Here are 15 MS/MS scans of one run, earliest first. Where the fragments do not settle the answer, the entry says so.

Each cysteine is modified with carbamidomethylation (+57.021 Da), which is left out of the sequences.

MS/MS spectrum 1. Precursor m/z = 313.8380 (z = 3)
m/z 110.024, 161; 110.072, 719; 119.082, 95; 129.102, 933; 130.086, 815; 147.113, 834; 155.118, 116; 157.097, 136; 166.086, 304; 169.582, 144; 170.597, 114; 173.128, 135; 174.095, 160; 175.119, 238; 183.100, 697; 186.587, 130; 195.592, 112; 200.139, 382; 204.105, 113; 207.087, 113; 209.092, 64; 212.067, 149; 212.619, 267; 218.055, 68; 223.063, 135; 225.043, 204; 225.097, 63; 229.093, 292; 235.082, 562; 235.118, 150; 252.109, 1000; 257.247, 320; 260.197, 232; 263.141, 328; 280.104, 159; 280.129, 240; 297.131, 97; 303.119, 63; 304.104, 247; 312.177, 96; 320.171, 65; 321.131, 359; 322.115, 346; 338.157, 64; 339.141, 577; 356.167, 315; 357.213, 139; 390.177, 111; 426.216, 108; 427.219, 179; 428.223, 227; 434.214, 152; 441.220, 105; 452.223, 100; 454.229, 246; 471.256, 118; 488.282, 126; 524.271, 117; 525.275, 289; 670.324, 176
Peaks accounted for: 110.07 [imm. H], 129.10 [y1-H2O], 130.09 [y1-NH3], 147.11 [y1], 207.09 [internal HS-H2O], 225.10 [internal HS], 229.09 [internal NN], 235.08 [b2-NH3], 252.11 [b2], 260.20 [y2], 321.13 [b3-H2O], 322.12 [b3-NH3], 339.14 [b3], 357.21 [y3-NH3], 434.21 [b4-H2O], 452.22 [b4], 471.26 [y4-NH3], 488.28 [y4]
Likeliest peptide: NHSINNIK - 0.90
Mass error: -1.3 ppm

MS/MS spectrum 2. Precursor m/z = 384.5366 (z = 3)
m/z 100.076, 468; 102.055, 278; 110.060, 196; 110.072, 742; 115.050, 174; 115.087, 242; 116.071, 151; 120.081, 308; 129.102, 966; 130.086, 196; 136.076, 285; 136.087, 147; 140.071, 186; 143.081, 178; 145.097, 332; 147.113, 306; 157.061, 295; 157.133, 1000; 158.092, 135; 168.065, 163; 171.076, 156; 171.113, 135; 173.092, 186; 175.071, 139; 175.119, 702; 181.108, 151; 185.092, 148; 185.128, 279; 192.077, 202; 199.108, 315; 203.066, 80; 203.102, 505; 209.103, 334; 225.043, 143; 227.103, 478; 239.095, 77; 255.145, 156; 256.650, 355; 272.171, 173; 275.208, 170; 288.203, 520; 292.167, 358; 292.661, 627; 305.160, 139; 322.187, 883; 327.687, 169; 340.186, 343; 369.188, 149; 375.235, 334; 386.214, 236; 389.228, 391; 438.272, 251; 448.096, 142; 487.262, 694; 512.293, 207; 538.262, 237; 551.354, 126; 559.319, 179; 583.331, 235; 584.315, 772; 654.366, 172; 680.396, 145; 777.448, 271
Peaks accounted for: 102.06 [imm. E], 129.10 [y1-H2O], 130.09 [y1-NH3], 136.08 [imm. Y], 145.10 [a2], 147.11 [y1], 173.09 [b2], 275.21 [y2], 389.23 [y6 2+], 438.27 [y3], 551.35 [y4], 680.40 [y5], 777.45 [y6]
Likeliest peptide: ATSDPEIYKK - 0.90
Mass error: +0.8 ppm; Protein: Pyruvate dehydrogenase E1 component subunit alpha (pdhA, Q31LU5)

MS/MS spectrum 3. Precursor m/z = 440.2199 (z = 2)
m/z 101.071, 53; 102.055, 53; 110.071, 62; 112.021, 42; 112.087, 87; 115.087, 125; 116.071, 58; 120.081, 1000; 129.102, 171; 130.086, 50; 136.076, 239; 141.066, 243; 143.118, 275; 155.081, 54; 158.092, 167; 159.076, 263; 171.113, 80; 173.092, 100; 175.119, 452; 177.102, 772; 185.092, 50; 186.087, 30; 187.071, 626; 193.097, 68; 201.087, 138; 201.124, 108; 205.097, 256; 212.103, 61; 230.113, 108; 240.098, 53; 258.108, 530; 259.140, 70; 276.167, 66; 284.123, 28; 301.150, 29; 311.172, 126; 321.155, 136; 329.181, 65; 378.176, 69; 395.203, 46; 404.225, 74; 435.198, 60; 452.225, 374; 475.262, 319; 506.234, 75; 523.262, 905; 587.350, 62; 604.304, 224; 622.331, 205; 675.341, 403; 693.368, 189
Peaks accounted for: 101.07 [imm. Q], 102.06 [imm. E], 112.09 [imm. R-NH3], 120.08 [imm. F], 158.09 [y1-NH3], 175.12 [y1], 177.10 [a2], 205.10 [b2], 259.14 [y2-NH3], 276.17 [y2], 301.15 [internal AQT], 404.23 [y3], 475.26 [y4], 604.30 [y5], 675.34 [y6]
Likeliest peptide: GFAEAQTR - 0.95
Mass error: +0.7 ppm

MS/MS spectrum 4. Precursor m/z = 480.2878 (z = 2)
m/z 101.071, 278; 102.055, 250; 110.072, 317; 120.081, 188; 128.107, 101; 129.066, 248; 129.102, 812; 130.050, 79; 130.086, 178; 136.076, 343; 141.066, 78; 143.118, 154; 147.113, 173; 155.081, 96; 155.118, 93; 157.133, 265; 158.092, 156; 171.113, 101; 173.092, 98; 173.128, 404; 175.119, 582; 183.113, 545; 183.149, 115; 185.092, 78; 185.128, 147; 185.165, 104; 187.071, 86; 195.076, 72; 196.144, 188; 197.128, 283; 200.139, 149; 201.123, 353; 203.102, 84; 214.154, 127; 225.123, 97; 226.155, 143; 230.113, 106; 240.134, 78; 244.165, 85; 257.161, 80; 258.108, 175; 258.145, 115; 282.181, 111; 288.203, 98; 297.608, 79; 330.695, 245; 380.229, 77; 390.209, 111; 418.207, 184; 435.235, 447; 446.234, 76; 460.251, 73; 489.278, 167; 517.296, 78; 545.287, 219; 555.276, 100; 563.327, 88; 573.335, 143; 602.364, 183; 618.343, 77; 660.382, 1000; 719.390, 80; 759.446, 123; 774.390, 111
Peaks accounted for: 136.08 [imm. Y], 158.09 [y1-NH3], 173.13 [a2], 175.12 [y1], 183.11 [b2-H2O], 201.12 [b2], 282.18 [b3-H2O], 330.70 [y5 2+], 380.23 [y6 2+], 418.21 [y3-NH3], 435.24 [y3], 563.33 [y4], 660.38 [y5], 759.45 [y6]
Likeliest peptide: VTVPKPYR - 0.80

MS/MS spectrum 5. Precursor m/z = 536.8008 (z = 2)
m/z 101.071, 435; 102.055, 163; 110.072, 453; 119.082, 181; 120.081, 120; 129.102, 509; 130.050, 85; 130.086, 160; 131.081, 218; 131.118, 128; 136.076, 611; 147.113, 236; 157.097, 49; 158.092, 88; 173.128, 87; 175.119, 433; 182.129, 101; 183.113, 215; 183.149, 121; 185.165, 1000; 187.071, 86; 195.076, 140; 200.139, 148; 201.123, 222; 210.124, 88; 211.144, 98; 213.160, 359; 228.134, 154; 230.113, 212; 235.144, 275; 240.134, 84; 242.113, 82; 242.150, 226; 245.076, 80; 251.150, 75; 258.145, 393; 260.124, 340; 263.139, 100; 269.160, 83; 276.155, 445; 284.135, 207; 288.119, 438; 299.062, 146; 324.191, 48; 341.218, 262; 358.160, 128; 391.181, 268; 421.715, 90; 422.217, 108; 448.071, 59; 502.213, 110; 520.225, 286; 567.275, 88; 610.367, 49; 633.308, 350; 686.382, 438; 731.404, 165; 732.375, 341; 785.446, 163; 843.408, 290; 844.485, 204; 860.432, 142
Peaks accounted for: no ion series assigned
Likeliest peptide: unassigned

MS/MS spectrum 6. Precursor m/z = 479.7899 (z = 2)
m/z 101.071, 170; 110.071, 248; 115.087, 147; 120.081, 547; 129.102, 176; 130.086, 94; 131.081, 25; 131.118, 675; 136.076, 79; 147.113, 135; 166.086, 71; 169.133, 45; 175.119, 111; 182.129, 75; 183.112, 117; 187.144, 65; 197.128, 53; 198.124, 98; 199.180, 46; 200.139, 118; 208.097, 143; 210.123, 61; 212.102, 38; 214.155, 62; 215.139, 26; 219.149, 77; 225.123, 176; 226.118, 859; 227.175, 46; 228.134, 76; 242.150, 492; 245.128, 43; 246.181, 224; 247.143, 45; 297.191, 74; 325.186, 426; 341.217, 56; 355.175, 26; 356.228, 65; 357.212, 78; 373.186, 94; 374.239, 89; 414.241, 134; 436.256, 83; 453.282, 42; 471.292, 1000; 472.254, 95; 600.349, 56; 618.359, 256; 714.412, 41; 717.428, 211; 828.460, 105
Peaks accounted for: no ion series assigned
Likeliest peptide: no reliable match

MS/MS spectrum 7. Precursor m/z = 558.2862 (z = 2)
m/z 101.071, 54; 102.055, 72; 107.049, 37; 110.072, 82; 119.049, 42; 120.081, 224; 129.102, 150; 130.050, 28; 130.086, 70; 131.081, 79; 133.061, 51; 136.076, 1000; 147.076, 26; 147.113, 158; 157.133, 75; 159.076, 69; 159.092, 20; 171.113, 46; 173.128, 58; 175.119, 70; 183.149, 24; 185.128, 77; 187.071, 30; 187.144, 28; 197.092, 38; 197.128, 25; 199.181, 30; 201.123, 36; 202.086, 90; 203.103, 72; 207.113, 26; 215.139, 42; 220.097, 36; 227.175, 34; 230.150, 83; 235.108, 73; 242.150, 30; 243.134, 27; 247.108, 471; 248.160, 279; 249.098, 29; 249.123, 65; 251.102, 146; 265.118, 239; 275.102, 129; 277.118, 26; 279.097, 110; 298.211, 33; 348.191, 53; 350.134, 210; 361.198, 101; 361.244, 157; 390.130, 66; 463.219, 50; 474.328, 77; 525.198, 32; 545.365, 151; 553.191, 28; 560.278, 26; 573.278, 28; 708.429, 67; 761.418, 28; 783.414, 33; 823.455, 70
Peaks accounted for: 102.06 [a1], 129.10 [y1-H2O], 130.09 [y1-NH3], 136.08 [imm. Y], 147.11 [y1], 157.13 [internal AL-CO], 185.13 [internal AL], 187.14 [internal LT-CO], 197.13 [internal LT-H2O], 199.18 [internal LL-CO], 207.11 [internal YA-CO], 215.14 [internal LT], 227.18 [internal LL], 230.15 [y2-H2O], 235.11 [internal YA], 248.16 [y2], 251.10 [internal YD-CO], 265.12 [a2], 275.10 [b2-H2O], 279.10 [internal YD], 298.21 [internal ALL], 348.19 [internal YAL], 350.13 [internal DYA], 361.24 [y3], 390.13 [b3-H2O], 463.22 [internal DYAL], 474.33 [y4], 545.37 [y5], 553.19 [b4-H2O], 708.43 [y6], 823.46 [y7]
Likeliest peptide: EYDYALLTK - 0.99
Mass error: +2.9 ppm; Protein: DUF4062 domain-containing protein (Synpcc7942_0873, Q31PW6)

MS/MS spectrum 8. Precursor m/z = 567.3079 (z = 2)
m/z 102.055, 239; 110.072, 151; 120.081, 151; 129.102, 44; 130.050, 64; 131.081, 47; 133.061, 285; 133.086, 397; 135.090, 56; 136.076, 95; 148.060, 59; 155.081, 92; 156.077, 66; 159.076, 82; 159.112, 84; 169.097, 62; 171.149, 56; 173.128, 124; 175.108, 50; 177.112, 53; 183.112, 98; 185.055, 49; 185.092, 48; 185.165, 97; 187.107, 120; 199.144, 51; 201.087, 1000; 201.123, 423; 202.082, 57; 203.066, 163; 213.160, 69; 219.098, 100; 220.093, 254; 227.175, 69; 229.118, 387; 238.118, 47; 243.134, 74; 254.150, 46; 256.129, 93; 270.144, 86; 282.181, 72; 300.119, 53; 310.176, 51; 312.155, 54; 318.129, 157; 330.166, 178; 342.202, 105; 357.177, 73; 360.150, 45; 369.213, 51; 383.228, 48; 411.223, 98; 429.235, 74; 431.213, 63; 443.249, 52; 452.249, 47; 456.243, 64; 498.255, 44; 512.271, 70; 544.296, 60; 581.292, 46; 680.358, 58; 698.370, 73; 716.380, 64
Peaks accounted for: no ion series assigned
Likeliest peptide: no confident match

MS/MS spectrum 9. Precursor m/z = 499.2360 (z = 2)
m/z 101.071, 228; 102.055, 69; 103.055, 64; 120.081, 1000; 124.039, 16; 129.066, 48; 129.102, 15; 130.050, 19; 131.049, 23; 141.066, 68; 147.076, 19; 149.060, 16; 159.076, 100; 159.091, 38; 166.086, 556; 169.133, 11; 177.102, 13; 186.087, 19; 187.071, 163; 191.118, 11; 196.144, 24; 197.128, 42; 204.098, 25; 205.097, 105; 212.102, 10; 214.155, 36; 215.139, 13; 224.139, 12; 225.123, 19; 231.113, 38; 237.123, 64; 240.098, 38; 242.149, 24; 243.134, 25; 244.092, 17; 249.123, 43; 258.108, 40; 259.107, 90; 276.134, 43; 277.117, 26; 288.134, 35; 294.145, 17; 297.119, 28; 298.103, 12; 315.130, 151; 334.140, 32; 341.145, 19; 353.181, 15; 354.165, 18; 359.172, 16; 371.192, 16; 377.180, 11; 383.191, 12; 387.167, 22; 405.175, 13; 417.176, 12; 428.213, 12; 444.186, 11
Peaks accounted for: no ion series assigned
Likeliest peptide: no confident match

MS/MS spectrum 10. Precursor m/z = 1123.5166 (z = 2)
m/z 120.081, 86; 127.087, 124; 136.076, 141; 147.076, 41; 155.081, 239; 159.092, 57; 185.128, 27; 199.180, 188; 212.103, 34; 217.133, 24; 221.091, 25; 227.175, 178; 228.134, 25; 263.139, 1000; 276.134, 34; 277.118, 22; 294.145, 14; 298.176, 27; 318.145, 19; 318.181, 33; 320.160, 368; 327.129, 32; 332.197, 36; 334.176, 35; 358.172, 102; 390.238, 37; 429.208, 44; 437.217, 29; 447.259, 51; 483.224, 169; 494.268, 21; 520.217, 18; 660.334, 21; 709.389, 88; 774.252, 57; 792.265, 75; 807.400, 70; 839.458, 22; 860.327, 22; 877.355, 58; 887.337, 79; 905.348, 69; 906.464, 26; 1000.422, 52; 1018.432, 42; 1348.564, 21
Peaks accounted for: no ion series assigned
Likeliest peptide: no reliable match

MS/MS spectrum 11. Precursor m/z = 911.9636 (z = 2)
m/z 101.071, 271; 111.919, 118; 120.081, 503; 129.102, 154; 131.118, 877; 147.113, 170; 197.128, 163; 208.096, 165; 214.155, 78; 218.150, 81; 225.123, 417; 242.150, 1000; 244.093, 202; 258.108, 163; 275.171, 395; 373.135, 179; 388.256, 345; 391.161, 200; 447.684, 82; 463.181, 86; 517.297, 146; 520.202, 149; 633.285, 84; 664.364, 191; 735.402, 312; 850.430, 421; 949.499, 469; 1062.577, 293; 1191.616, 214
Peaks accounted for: no ion series assigned
Likeliest peptide: no peptide assigned

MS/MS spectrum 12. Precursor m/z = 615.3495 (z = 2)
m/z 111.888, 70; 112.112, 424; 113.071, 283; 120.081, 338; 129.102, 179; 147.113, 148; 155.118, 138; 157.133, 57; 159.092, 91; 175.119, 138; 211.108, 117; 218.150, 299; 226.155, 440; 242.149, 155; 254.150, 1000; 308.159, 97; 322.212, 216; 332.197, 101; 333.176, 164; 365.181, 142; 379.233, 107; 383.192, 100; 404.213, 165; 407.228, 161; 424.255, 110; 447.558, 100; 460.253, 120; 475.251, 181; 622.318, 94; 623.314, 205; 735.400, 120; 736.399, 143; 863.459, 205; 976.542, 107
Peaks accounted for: no ion series assigned
Likeliest peptide: unassigned

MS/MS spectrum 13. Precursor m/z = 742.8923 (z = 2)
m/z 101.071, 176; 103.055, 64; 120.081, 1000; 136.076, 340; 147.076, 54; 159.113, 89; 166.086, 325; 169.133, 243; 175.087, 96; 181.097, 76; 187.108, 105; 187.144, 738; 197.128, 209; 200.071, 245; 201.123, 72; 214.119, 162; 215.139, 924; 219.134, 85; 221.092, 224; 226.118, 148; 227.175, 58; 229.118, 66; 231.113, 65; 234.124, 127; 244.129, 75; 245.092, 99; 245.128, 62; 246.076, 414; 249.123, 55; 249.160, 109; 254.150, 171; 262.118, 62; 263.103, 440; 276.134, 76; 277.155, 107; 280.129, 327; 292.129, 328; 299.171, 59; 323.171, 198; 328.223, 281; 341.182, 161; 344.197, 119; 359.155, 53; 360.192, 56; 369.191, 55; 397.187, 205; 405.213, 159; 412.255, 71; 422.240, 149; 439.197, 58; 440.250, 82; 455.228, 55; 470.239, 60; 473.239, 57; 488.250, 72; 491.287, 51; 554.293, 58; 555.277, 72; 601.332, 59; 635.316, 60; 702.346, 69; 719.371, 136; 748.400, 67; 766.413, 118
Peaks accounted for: no ion series assigned
Likeliest peptide: unknown

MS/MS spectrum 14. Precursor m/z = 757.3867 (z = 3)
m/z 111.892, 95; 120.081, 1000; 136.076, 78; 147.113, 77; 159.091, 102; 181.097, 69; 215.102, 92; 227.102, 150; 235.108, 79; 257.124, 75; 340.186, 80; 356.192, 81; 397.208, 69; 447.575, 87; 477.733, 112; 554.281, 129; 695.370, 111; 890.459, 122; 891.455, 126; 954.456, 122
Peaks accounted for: 120.08 [imm. F], 136.08 [imm. Y], 147.11 [y1], 215.10 [internal VD], 227.10 [internal PE], 257.12 [b2], 340.19 [internal PEI], 356.19 [b3], 397.21 [y3], 477.73 [y8 2+], 554.28 [internal PEIVD], 695.37 [b6], 890.46 [y8-CH4SO], 891.46 [b8-H2O], 954.46 [y8]
Likeliest peptide: QQVPEIVDFFLPM(+15.99)EALSYK - 0.85
Mass error: +1.9 ppm; Protein: 3-octaprenyl-4hydroxybenzoate decarboxylase (Synpcc7942_2588, Q31K01)

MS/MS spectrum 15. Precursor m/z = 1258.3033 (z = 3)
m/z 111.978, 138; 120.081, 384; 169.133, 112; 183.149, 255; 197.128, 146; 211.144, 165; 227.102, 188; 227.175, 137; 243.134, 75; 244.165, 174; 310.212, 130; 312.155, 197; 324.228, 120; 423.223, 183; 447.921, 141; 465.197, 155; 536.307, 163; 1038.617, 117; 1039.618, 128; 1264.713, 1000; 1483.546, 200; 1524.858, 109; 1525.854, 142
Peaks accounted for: 120.08 [imm. F], 169.13 [internal PV-CO], 183.15 [internal PI-CO], 197.13 [internal PV], 211.14 [internal PI], 227.10 [internal PE], 227.18 [internal II], 243.13 [internal LE], 244.17 [y2], 310.21 [internal PVI], 324.23 [internal PII], 423.22 [internal PEPV], 465.20 [b4], 536.31 [internal PEPVI], 1038.62 [y10], 1039.62 [y10 iso1], 1264.71 [y12], 1524.86 [y14], 1525.85 [y14 iso1]
Likeliest peptide: DTFTGDTLCDDQNPIILESLFIPEPVISVAVEPK - 0.60

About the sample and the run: The sample under study is from Synechococcus elongatus PCC 7942 = FACHB-805. The study examines how thylakoid membranes and photosynthetic complexes are formed in the cyanobacterium Synechococcus elongatus PCC 7942. Thylakoid biogenesis was modulated by light: cultures were grown 14 days under growth light or high light, then the high-light culture was moved to low light for 5 days. Thylakoid membrane proteomes were compared across these stages by label-free quantification. Recorded for this sample: strain: PCC 7942; material: isolated thylakoid membranes; genotype: wild type; medium: BG11; treatment: growth light (40 µmol photons m-2 s-1); time: 14 days. Proteins were subjected to digestion with trypsin. Spectra were acquired on Q Exactive.